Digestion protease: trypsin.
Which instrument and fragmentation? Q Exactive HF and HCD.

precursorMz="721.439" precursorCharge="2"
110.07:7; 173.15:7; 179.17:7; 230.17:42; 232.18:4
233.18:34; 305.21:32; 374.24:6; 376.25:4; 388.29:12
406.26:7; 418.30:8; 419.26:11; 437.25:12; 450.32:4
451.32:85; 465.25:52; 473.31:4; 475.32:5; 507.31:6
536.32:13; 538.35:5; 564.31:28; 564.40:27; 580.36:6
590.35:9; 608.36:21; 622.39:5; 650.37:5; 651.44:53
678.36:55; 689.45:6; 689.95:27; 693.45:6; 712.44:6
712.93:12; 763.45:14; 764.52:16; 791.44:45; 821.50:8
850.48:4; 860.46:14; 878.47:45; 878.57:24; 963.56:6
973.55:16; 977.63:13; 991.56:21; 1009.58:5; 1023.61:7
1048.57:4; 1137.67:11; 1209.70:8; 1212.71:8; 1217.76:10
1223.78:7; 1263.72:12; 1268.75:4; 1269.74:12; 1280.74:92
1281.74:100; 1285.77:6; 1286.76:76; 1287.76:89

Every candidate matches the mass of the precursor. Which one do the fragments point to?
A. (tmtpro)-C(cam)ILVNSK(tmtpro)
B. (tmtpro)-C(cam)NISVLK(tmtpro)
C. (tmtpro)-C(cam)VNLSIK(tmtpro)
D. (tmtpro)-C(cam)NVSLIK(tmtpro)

C ((tmtpro)-C(cam)VNLSIK(tmtpro)).

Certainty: 0.99
Assignments: 305.21: intact tag | 437.25: a1 | 451.32: y1 | 465.25: b1 | 536.32: a2 | 564.31: b2 | 564.40: y2 | 650.37: a3 | 651.44: y3 | 678.36: b3 | 712.44: p-H2O++ | 712.93: p-NH3++ | 763.45: a4 | 764.52: y4 | 791.44: b4 | 850.48: a5 | 860.46: b5-H2O | 878.47: b5 | 878.57: y5 | 963.56: a6 | 973.55: b6-H2O | 977.63: y6 | 991.56: b6